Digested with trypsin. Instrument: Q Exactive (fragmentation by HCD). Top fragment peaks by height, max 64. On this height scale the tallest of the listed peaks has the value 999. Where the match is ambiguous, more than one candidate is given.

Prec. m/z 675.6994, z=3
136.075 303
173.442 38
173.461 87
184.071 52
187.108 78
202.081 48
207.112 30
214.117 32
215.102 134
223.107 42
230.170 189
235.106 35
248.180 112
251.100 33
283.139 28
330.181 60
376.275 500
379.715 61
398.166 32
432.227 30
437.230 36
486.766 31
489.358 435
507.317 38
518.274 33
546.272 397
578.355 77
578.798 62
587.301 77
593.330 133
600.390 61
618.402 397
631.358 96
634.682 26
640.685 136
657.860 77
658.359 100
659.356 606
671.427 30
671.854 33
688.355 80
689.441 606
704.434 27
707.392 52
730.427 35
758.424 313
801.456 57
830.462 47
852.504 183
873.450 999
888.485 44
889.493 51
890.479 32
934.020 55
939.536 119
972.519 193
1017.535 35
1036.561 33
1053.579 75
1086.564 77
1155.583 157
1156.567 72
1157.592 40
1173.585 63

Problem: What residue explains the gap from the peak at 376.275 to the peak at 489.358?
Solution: It works out to 113.083, which fits leucine or isoleucine (L/I) (residue mass 113.084).

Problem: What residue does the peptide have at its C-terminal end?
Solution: Lysine, written K.

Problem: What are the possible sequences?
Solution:
1. (+229.16)-DSNIVDVNSYAELK(+229.16)	0.99

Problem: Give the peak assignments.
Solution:
b6	873.45
b4	659.36
y4	689.44
y1	376.28
y2	489.36
b3	546.27
y3	618.40
b5	758.42
imm Y	136.08
b7	972.52
cleaved tag	230.17
y5	852.50
b9-H2O	1155.58
internal VD	215.10
y6	939.54
a4	631.36
internal VD-CO	187.11
b8	1086.56
y7	1053.58
b9-NH3	1156.57
b9	1173.59
y3-H2O	600.39
internal SN-H2O	184.07
internal SN	202.08
a5	730.43
internal YA	235.11
a3	518.27
y7-NH3	1036.56
internal VN	214.12
y4-H2O	671.43
internal YA-CO	207.11
b2	432.23

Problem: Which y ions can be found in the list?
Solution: y1, y2, y3, y4, y5, y6 and y7.